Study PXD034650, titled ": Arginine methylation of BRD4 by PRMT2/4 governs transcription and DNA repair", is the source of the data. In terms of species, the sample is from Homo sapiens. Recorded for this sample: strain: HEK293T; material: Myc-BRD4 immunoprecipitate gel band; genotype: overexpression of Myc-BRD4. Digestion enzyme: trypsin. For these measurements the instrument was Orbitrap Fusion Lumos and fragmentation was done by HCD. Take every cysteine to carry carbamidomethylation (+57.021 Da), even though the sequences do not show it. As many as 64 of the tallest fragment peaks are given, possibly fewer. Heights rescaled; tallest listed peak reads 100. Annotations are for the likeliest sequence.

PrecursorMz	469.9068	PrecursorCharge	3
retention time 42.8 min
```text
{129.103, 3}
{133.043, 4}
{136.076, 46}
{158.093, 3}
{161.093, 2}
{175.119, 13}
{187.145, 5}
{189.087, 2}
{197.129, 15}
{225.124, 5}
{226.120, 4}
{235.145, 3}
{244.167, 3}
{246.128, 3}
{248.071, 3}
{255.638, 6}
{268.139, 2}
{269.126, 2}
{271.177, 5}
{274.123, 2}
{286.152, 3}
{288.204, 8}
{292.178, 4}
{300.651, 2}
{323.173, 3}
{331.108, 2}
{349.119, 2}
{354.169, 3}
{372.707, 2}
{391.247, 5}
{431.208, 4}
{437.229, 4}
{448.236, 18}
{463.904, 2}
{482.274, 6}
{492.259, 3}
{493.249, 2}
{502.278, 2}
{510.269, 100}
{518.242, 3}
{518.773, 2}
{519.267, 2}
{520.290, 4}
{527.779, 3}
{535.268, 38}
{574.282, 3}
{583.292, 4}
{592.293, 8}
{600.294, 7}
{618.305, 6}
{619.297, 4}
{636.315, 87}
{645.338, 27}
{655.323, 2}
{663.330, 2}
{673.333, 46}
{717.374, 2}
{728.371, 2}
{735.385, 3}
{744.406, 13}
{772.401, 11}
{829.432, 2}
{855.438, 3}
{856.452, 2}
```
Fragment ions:
imm. C(cam) 133.043
imm. Y 136.076
y1-NH3 158.093
int. TS-CO 161.093
y1 175.119
int. TS 189.087
b2-H2O 225.124
int. CL-CO 246.128
int. SC 248.071
b4++ 255.638
y4++ 268.139
y2-NH3 271.177
int. CL 274.123
y2 288.204
int. TSC-H2O 331.108
int. TSC 349.119
b3 354.169
y3-NH3 431.208
b7++ 437.229
y3 448.236
p-H2O+++ 463.904
a4 482.274
b4-H2O 492.259
b4 510.269
y4-NH3 518.242
y8-H2O++ 518.773
y8-NH3++ 519.267
int. RYVT 520.290
y8++ 527.779
y4 535.268
y9++ 583.292
y5-H2O 618.305
y5 636.315
a5 645.338
b5-H2O 655.323
b5 673.333
y6-H2O 717.374
y6 735.385
a6 744.406
b6 772.401
b7-H2O 855.438
Possible identities:
1. ELE[-18.0106]RYVTSCLR, 60%
2. E[-18.0106]LERYVTSCLR, 25%
These differ only in where the modification sits.
Protein: Bromodomain-containing protein 4 (BRD4, O60885); Protein's organism: Homo sapiens; Neutral mass: 1406.699 Da